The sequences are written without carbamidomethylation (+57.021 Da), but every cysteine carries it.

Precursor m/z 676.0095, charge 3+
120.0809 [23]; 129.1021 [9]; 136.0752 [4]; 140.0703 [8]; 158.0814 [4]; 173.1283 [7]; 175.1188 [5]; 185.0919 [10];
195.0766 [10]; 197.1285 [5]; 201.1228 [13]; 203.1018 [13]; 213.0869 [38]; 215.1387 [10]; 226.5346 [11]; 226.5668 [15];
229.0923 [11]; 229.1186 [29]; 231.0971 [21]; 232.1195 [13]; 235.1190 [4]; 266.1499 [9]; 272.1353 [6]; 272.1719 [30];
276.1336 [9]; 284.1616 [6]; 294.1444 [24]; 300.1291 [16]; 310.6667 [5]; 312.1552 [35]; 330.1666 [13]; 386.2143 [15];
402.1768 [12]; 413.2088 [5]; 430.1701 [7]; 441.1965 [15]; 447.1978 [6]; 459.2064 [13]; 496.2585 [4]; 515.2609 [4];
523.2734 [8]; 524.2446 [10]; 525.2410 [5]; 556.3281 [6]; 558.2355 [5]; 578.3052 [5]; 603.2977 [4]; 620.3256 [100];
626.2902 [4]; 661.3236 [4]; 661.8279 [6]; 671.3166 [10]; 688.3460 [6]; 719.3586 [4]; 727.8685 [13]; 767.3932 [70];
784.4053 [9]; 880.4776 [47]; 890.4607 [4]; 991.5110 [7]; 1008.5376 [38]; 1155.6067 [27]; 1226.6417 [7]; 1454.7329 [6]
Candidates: {"ETVEIGGNAFQIFPHNPR": "99%"}
Chemical formula: C91H136N26O27; Theoretical neutral mass: 2025.0068 Da; Matched intensity: 74%; Measured neutral mass: 2025.007 Da
Fragment ions:
y1: 175.1188
y2: 272.1719
y3: 386.2143
y4: 523.2734
y5: 620.3256
y5^2: 310.6667
y6: 767.3932
y7: 880.4776
y8: 1008.5376
y9: 1155.6067
y9^2: 578.3052
y10: 1226.6417
y13: 1454.7329
y13^2: 727.8685
y14^2: 784.4053
b2: 231.0971
b3: 330.1666
b4: 459.2064
y5-17: 603.2977
y8-17: 991.5110
y8-17^2: 496.2585
y13-17^2: 719.3586
b2-18: 213.0869
b3-18: 312.1552
b4-18: 441.1965
a2: 203.1018
internal TV-28: 173.1283
internal TV: 201.1228
internal GGN: 229.0923
internal VE: 229.1186
internal PH: 235.1190
internal FQ: 276.1336
internal GGNA: 300.1291
F immonium: 120.0809

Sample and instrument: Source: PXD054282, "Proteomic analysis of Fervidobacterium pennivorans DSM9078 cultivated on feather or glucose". The biological source of the sample is Fervidobacterium pennivorans DSM 9078. Recorded for this sample: strain: DSM 9078; genome: CP003260. Enzymatic digestion was performed using trypsin. MS/MS acquired on Orbitrap Exploris 480.